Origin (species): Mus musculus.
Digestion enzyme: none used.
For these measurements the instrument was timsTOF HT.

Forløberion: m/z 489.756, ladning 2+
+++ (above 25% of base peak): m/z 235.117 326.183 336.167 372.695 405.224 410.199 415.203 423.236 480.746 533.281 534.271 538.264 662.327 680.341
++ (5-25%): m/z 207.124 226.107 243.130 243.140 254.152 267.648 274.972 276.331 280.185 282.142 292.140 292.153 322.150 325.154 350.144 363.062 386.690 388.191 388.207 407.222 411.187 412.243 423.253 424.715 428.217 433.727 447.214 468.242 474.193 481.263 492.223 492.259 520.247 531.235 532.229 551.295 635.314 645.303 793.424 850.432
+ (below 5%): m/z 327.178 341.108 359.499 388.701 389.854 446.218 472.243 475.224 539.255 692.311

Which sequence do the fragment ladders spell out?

The precursor has m/z 489.756 and charge 2+, which gives a neutral mass of 977.497 Da.

y fragments, read from the C-terminus, starting with one water and one proton (19.018):
y? 326.183: +307.165 = an unassigned stretch
y? 423.236: +97.053 = P
y? 551.295: +128.059 = Q
y? 680.341: +129.046 = E
y? 793.424: +113.083 = L/I
y? 850.432: +57.008 = G
Interval from the last y ion to the full peptide (MH+): 128.07 = Q

That gives QGLEQP[gap 307.165]; these steps do not settle the rest. L is written for L/I.

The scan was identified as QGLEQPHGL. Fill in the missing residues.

- HGL: calculated 307.164, observed 307.165
Peptide mass: 977.493 Da (calculated).

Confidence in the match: almost certain, 99%
Ion assignments: y4+ = 423.236 | y3+ = 326.183 | b5-H2O+ = 538.264 | y4-H2O+ = 405.224 | y5-NH3+ = 534.271 | precursor-H2O++ = 480.746 | y6+ = 680.341 | y6-H2O+ = 662.327 | internal-PH = 235.117 | b4-H2O+ = 410.199 | b8-H2O++ = 415.203 | b3-NH3+ = 282.142 | internal-EQPH = 492.223 | y5+ = 551.295 | y7+ = 793.424 | b4-NH3+ = 411.187 | b6-H2O+ = 635.314 | b4+ = 428.217 | b7-H2O++ = 386.690 | y8+ = 850.432 | y7-H2O++ = 388.207 | internal-PHG = 292.140 | internal-PH-CO = 207.124 | b5-NH3+ = 539.255 | y7-NH3++ = 388.701